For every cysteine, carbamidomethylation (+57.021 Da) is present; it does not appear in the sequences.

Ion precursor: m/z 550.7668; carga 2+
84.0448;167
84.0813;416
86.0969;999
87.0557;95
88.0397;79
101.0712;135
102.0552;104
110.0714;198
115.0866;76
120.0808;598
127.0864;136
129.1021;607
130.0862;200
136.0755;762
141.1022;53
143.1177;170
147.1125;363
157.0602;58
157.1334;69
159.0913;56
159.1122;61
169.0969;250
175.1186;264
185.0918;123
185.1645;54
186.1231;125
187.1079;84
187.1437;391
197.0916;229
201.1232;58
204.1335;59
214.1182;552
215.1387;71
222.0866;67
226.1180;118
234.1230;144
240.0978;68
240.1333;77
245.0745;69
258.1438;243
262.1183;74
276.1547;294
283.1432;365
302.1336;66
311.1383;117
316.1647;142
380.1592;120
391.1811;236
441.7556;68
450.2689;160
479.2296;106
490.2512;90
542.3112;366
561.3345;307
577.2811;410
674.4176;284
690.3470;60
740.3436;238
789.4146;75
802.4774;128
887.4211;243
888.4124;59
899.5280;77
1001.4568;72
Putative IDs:
* VNFYSVDEK: near certain, 99%
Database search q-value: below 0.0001 | Taxon: Phaeodactylum tricornutum | Neutral mass: 1099.519 Da
Fragment annotation: y1+ +K = 147.11, y2+ +E = 276.15, y3+ +D = 391.18, y4+ +V = 490.25, y5+ +S = 577.28, y6+ +Y = 740.34, y7+ +F = 887.42, y8+ +N = 1001.46, b2+ +VN = 214.12, y1-H2O+ = 129.10, y1-NH3+ = 130.09, y2-H2O+ = 258.14, b2-NH3+ = 197.09, a2+ = 186.12, internal SVD = 302.13, Imm-E-H2O = 84.04, Imm-K-NH3 = 84.08, Imm-N = 87.06, Imm-D = 88.04, Imm-E = 102.06, Imm-F = 120.08, Imm-Y = 136.08

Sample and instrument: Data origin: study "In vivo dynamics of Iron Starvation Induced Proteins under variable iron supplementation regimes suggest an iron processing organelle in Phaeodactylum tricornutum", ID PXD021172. Organism: Phaeodactylum tricornutum. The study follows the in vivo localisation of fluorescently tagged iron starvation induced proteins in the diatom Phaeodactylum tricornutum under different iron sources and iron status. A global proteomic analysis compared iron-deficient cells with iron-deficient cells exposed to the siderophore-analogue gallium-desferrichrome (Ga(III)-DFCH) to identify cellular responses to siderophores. Cleavage enzyme: trypsin. Recorded on Q Exactive Plus.